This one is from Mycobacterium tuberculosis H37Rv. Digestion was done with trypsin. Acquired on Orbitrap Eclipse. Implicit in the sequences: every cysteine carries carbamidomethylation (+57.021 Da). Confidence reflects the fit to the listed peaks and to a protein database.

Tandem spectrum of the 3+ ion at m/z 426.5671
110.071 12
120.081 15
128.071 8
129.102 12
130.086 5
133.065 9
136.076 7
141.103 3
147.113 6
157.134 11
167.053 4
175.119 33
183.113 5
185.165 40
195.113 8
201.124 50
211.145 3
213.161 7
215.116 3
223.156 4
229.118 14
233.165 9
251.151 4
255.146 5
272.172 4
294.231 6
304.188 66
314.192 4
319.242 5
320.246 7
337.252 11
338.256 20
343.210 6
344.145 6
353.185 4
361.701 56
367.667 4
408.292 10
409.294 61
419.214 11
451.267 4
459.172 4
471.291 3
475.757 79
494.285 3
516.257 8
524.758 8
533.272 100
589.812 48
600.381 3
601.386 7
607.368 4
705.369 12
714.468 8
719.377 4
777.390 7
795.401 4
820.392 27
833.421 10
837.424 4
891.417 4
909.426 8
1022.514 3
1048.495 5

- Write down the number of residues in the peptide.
  Residues: 10.

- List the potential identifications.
  VLDIDDLYRR
Confidence in the match: 99%

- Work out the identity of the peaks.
  y1 at 175.119; y3 at 494.285; y4 at 607.368; y4++ at 304.188; y5++ at 361.701; y6 at 837.424; y6++ at 419.214; y7++ at 475.757; y8++ at 533.272; y9++ at 589.812; b2 at 213.161; y2-NH3 at 314.192; y5-NH3 at 705.369; y5-NH3++ at 353.185; y6-NH3 at 820.392; y8-NH3++ at 524.758; a2 at 185.165; int. LD-CO at 201.124; int. LD at 229.118; int. DID at 344.145; int. DIDD at 459.172; imm Y at 136.076

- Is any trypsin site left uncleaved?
  1 in total, after R9.

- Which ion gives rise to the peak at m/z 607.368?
  You are looking at y4 at m/z 607.368, which corresponds to the last 4 residues (LYRR), charge 1+.